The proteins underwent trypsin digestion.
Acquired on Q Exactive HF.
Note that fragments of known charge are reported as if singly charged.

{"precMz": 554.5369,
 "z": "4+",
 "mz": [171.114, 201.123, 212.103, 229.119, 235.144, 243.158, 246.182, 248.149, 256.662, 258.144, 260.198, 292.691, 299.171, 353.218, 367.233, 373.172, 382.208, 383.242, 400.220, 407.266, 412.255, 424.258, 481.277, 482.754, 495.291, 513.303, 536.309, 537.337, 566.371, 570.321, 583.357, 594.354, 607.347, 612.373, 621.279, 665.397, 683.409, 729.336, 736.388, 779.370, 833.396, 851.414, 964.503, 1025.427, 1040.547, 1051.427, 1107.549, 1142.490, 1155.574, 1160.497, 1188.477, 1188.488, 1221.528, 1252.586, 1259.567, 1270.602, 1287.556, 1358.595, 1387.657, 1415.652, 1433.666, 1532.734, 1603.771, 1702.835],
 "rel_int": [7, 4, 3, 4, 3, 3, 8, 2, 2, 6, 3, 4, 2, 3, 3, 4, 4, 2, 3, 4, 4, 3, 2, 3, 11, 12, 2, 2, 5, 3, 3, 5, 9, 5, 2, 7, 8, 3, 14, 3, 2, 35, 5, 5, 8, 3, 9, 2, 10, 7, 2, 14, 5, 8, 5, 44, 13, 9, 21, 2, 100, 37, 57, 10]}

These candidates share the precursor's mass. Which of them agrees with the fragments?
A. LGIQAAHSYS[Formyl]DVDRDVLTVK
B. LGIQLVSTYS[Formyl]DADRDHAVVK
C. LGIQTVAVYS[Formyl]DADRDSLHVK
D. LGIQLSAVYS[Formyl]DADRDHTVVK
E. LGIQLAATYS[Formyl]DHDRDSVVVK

The answer is C. Matching the b and y ions to the spectrum gives 4 for A, 3 for B, 15 for C, 12 for D and 3 for E.

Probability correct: 0.90
Fragment matches: b2 at 171.114 | internal TV at 201.123 | y2 at 246.182 | internal GIQ at 299.171 | y3 at 383.242 | internal GIQT at 400.220 | b4 at 412.255 | b5-H2O at 495.291 | b5 at 513.303 | y5 at 583.357 | b6 at 612.373 | b7-H2O at 665.397 | b7 at 683.409 | b16-H2O²⁺ at 851.414 | y9 at 1040.547 | y10 at 1155.574 | y11-H2O at 1252.586 | y11 at 1270.602 | y12-H2O at 1415.652 | y12 at 1433.666 | y13 at 1532.734 | y14 at 1603.771 | y15 at 1702.835